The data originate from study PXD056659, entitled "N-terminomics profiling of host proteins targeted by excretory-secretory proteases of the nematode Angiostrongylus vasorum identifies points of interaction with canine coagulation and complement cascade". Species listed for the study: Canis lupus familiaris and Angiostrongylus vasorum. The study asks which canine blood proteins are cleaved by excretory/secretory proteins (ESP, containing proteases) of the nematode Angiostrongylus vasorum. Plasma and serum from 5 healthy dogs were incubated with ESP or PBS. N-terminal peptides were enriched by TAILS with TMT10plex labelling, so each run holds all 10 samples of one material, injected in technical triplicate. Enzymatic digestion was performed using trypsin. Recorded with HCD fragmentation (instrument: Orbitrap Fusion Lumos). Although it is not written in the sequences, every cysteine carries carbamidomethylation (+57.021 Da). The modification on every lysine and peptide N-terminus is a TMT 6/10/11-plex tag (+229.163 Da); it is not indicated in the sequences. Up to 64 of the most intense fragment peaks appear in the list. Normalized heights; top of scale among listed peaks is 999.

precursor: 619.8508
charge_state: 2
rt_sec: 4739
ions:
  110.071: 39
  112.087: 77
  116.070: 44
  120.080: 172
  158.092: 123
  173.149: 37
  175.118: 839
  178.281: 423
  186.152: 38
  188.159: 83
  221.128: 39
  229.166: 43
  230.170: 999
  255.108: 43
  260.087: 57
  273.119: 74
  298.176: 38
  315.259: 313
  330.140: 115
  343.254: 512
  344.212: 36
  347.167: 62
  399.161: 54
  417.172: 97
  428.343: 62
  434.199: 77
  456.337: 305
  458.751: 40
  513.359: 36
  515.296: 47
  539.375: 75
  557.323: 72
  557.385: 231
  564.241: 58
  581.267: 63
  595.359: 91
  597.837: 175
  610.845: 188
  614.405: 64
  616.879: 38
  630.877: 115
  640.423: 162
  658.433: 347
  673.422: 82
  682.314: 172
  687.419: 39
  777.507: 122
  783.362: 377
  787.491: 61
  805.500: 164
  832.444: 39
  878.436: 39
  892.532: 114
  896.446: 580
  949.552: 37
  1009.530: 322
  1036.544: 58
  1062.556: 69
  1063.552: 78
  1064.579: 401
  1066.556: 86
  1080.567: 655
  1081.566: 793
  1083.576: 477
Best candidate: LLTTFSGDR - 0.99
Mods: only the fixed ones
Monoisotopic mass: 1237.6869 Da
Cleavages seen: 8 of 8
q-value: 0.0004
From protein: Phosphatidylinositol-glycan-specific phospholipase D (GPLD1, A0A8P0PCS1)
Residues: 707-715
Measured neutral mass: 1237.687 Da
Peptide ends: one end was not made by the enzyme
Ion assignments:
112.087: Imm-R-NH3
120.080: Imm-F
158.092: y1-NH3
175.118: y1
230.170: cleaved tag
260.087: int. SGD
273.119: y2-NH3
315.259: a1
330.140: y3-NH3
343.254: b1
347.167: y3
417.172: y4-NH3
428.343: a2
434.199: y4
456.337: b2
539.375: b3-H2O
557.385: b3
564.241: y5-NH3
581.267: y5
610.845: prec-H2O 2+
640.423: b4-H2O
658.433: b4
682.314: y6
777.507: a5
783.362: y7
787.491: b5-H2O
805.500: b5
878.436: y8-H2O
892.532: b6
896.446: y8
949.552: b7
1064.579: b8